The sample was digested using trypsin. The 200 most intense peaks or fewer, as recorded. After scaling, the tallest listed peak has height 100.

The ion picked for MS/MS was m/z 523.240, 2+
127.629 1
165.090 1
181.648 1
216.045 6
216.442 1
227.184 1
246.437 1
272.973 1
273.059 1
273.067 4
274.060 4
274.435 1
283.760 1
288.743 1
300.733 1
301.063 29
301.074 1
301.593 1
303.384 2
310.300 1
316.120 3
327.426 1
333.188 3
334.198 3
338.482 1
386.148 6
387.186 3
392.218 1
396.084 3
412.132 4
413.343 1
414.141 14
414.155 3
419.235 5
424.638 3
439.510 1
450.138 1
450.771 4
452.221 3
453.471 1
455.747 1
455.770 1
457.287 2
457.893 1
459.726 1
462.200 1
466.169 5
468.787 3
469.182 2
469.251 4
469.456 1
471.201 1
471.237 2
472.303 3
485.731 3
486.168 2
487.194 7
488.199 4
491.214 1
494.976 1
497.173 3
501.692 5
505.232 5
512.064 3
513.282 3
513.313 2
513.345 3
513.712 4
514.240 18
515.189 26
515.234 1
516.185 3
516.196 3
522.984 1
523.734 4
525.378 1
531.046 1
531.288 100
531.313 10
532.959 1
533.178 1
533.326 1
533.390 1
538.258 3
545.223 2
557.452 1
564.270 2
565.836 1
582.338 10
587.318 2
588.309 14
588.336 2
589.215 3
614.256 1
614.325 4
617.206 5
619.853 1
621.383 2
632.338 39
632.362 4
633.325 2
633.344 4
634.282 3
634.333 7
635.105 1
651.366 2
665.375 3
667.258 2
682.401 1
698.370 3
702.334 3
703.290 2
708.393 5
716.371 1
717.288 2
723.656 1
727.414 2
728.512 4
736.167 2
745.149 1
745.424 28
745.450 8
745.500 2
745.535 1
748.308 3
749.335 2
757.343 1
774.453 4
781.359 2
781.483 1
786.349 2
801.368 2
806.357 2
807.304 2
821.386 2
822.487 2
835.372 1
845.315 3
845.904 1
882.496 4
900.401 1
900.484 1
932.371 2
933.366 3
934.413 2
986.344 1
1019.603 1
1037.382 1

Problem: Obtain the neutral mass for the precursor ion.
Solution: In daltons, 1044.465, from (m/z − 1.00728) × 2.

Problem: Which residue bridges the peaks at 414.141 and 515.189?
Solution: Subtraction gives 101.048, which matches the residue mass of threonine (T) (101.048).

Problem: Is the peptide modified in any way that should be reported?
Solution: Yes, specifically phosphorylation on Y2.

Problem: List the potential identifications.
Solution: GY[+79.9663]LTPTSAR
Posterior probability: 98%

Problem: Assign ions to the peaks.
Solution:
273.067 a2
301.063 b2
333.188 y3
386.148 a3
387.186 internal TPTS
414.141 b3
485.731 y8-H2O 2+
487.194 a4
488.199 a4 13C
497.173 b4-H2O
513.282 y5-H2O
514.240 prec-H2O 2+
515.189 b4
516.196 b4 13C
531.288 y5
614.325 y6-H2O
632.338 y6
633.344 y6 13C
727.414 y7-H2O
745.424 y7

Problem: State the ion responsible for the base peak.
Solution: m/z 531.288: y5, the last 5 residues (PTSAR), charge 1+.

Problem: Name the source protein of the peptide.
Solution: DNA-directed RNA polymerase I subunit RPA1 (POLR1A, O95602), residues 254 to 262.

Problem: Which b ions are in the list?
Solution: b2, b3 and b4.

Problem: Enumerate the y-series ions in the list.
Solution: y3, y5, y6 and y7.